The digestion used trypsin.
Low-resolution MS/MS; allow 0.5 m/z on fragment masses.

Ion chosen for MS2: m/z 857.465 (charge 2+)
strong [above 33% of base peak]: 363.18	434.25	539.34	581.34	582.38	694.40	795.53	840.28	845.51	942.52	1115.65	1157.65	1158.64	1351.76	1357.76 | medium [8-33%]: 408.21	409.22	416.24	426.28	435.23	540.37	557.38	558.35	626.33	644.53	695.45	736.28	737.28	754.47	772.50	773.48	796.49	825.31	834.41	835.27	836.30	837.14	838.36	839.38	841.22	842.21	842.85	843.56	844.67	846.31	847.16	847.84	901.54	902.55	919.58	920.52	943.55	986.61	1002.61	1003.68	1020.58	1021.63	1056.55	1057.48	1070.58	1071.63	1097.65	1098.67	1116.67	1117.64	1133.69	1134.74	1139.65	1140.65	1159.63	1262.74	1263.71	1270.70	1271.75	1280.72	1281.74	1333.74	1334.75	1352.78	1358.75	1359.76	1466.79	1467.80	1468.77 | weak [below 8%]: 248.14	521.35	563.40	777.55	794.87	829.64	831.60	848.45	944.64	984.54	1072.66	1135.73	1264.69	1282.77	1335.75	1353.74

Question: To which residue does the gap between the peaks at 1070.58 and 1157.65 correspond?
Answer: The gap comes to 87.07. The residue that fits is serine (S), residue mass 87.03.

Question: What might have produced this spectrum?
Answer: GSVLSISQFTLFADTK
Estimated confidence: probable, 90%

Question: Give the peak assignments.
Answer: 581.34 -> y_5; 1157.65 -> y_10; 1158.64 -> y_10 13C; 434.25 -> y_4; 942.52 -> y_8; 1115.65 -> b_11-H2O; 694.40 -> y_6; 363.18 -> y_3; 795.53 -> y_7; 1357.76 -> y_12; 539.34 -> b_6-H2O; 1351.76 -> b_13; 582.38 -> y_5 13C; 1262.74 -> b_12-H2O; 1280.72 -> b_12; 1070.58 -> y_9; 1333.74 -> b_13-H2O; 1133.69 -> b_11; 943.55 -> y_8 13C; 772.50 -> b_8; 557.38 -> b_6; 1358.75 -> y_12 13C; 919.58 -> b_9; 1352.78 -> b_13 13C; 1020.58 -> b_10; 796.49 -> y_7 13C; 1134.74 -> b_11 13C; 1466.79 -> b_14; 1071.63 -> y_9 13C; 695.45 -> y_6 13C; 1281.74 -> b_12 13C; 426.28 -> b_5-H2O; 1467.80 -> b_14 13C; 1270.70 -> y_11; 1002.61 -> b_10-H2O; 901.54 -> b_9-H2O; 1271.75 -> y_11 13C; 1021.63 -> b_10 13C; 435.23 -> y_4 13C; 754.47 -> b_8-H2O; 626.33 -> b_7-H2O; 902.55 -> b_9-H2O 13C; 416.24 -> a_5 or y_4-H2O; 540.37 -> b_6-H2O 13C; 1139.65 -> y_10-H2O; 644.53 -> b_7; 920.52 -> b_9 13C; 1003.68 -> b_10-H2O 13C; 1140.65 -> y_10-H2O 13C; 773.48 -> b_8 13C; 558.35 -> b_6 13C; 563.40 -> y_5-H2O; 248.14 -> y_2; 777.55 -> y_7-H2O; 848.45 -> precursor-H2O²⁺

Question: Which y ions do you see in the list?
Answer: y2, y3, y4, y5, y6, y7, y8, y9, y10, y11 and y12.

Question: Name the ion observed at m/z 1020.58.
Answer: The ion at m/z 1020.58 is b_10, corresponding to the first 10 residues (GSVLSISQFT), charge 1+.

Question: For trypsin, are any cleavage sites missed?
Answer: No site was missed.

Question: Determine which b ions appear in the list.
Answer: b6, b7, b8, b9, b10, b11, b12, b13 and b14.